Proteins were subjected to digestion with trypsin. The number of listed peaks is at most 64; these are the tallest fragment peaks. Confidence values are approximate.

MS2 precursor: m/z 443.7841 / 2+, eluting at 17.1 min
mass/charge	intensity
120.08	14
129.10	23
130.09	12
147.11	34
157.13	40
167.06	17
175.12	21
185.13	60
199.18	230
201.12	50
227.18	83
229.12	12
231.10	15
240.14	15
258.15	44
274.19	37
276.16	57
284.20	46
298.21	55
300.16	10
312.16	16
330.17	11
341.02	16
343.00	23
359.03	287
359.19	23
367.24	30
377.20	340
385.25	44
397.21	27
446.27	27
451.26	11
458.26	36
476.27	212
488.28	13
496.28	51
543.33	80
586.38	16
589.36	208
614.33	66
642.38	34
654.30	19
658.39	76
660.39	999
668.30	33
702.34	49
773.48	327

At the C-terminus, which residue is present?
K, lysine.

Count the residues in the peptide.
8 residues in total.

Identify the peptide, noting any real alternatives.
{"LLALVTEK": "99%"}

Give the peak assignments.
147.11 y1, 276.16 y2, 377.20 y3, 476.27 y4, 589.36 y5, 660.39 y6, 773.48 y7, 227.18 b2, 298.21 b3, 129.10 y1-H2O, 130.09 y1-NH3, 258.15 y2-H2O, 359.19 y3-H2O, 458.26 y4-H2O, 642.38 y6-H2O, 199.18 a2, 157.13 int(LA-CO), 185.13 int(LA), 201.12 int(VT), 231.10 int(TE), 284.20 int(ALV), 312.16 int(VTE-H2O), 330.17 int(VTE), 385.25 int(ALVT)